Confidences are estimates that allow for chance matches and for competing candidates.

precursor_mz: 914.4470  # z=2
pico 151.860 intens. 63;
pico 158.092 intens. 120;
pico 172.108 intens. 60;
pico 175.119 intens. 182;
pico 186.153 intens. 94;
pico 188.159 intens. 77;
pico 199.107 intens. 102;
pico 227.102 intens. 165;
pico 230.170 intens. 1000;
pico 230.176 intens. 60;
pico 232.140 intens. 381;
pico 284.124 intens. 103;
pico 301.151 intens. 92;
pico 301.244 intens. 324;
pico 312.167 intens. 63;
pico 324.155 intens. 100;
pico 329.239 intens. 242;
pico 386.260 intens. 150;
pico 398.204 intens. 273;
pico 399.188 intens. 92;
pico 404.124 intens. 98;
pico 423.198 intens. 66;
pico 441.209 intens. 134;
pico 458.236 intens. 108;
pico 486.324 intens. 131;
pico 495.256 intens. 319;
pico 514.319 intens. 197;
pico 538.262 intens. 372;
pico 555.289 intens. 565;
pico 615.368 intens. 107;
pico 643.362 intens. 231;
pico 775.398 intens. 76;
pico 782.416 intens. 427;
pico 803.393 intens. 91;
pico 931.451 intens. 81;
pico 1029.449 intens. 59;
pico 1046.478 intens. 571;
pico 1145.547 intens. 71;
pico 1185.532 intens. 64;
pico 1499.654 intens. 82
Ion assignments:
- 175.119: y1+
- 232.140: y2+
- 458.236: y4+
- 555.289: y5+
- 782.416: y7+
- 1185.532: y10+
- 1499.654: y13+
- 329.239: b1+
- 386.260: b2+
- 514.319: b3+
- 643.362: b4+
- 803.393: b5+
- 931.451: b6+
- 1046.478: b7+
- 1145.547: b8+
- 158.092: y1-NH3+
- 441.209: y4-NH3+
- 538.262: y5-NH3+
- 1029.449: b7-NH3+
- 301.244: a1+
- 486.324: a3+
- 615.368: a4+
- 775.398: a5+
- 199.107: int(PE-CO)
- 227.102: int(PE)
- 284.124: int(PEG)
- 324.155: int(PPE)
- 404.124: int(C(+57.02)QD)
- 230.170: intact tag
Peptide candidates:
* (+229.16)-VGQEC(+57.02)QDVQPPEGR | near certain
Mods: a TMT 6/10/11-plex tag on the N-terminus and carbamidomethylation on C5 | Bonds covered: 12 of 13 | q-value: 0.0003 | Protein match: Pleckstrin homology domain-containing family B member 1 (Plekhb1, Q9WU68) | Organism: Rattus norvegicus | Measured neutral mass: 1826.879 Da

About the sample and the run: Source species: Rattus norvegicus. The protease used was trypsin. Measured on Orbitrap Fusion (HCD).